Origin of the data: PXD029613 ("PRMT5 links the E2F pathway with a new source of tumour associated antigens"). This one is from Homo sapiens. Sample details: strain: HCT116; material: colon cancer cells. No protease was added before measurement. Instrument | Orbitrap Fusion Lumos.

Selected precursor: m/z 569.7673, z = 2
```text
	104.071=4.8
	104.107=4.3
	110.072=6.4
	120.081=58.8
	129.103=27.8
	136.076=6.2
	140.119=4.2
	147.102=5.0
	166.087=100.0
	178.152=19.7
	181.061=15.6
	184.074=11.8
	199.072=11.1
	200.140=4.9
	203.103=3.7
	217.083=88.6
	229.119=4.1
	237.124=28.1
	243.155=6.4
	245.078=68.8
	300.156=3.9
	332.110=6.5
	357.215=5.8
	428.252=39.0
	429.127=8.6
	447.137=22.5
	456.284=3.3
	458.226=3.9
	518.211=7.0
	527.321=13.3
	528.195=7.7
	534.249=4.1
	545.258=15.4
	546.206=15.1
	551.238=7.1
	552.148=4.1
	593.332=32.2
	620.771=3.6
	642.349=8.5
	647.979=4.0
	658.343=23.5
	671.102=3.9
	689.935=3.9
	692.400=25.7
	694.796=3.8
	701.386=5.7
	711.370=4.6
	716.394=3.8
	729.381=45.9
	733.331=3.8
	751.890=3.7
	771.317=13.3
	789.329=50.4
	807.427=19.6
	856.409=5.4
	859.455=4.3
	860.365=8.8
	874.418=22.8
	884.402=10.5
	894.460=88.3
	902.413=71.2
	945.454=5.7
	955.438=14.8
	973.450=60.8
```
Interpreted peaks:
166.09	y1
217.08	a2
894.46	y8
902.41	b8
245.08	b2
973.45	b9
120.08	imm. F
789.33	b7
428.25	internal-KDLA
593.33	y5
237.12	y2
692.40	y6
874.42	a8
447.14	b4
807.43	y7
546.21	b5
955.44	b9-H2O
771.32	b7-H2O
884.40	b8-H2O
429.13	b4-H2O
528.20	b5-H2O
518.21	a5
332.11	b3
357.22	internal-KDL
945.45	a9
229.12	internal-DL
300.16	internal-DLA
458.23	internal-DVKD
456.28	internal-VKDL
Ranked matches:
- DESDVKDLAF (confidence 0.99)
PTMs: none
Theoretical neutral mass: 1137.5190 Da
Explained intensity: 74%
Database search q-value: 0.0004
Protein: Elongator complex protein 4 (ELP4, Q96EB1)
Protein positions: 362-371
Taxon: Homo sapiens
Residues the ladder does not order: D1-E2, K6-D7